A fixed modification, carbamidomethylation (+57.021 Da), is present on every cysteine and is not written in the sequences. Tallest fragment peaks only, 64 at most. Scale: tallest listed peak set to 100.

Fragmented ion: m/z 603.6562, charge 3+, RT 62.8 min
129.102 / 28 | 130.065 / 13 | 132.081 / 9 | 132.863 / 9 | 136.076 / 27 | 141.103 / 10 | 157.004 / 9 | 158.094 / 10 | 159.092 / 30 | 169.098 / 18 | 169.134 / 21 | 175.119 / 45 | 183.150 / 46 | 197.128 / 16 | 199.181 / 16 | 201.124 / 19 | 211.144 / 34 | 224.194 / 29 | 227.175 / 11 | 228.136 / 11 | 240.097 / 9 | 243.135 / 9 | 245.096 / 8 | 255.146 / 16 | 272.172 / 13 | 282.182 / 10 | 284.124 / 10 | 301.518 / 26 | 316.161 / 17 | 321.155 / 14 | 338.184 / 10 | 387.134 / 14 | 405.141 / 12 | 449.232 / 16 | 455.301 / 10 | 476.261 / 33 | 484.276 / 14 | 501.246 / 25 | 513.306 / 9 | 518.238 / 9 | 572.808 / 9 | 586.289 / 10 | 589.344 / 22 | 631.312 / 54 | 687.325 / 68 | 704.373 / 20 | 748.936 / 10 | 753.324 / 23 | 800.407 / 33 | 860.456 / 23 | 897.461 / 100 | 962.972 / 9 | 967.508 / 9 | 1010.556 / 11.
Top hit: LLEQM[+15.9949]PAIPLWYYR (99%)
Formula: C87H129N19O21S; Calculated monoisotopic mass: 1807.9331 Da; Precursor error: +7.5 ppm; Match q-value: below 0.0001; Residues whose order the peaks leave open: E3-Q4, P6-A7
Peaks accounted for: 175.12 y1, 338.18 y2, 501.25 y3, 687.33 y4, 800.41 y5, 897.46 y6, 449.23 y6^2, 1010.56 y7, 227.18 b2, 484.28 b4, 631.31 b5, 158.09 y1-NH3, 321.16 y2-NH3, 199.18 a2, 141.10 internal PA-CO, 169.10 internal PA, 183.15 internal IP-CO, 211.14 internal IP, 243.14 internal LE, 245.10 internal M[+15.9949]P, 282.18 internal PAI, 387.13 internal EQM[+15.9949]-H2O, 405.14 internal EQM[+15.9949], 136.08 Y immonium, 159.09 W immonium
Apparently also in the isolation window: WPDPADAPVGVDLGFPR/3 at m/z 603.64, with 272.17 y2, 476.26 y4, 589.34 y5, 704.37 y6, 753.32 b7

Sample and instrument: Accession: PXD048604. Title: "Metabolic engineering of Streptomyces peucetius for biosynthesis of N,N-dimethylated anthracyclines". Sample origin: Streptomyces peucetius subsp. caesius. Protease used: trypsin. The fragmentation method was HCD, and the measurements were made on Q Exactive HF.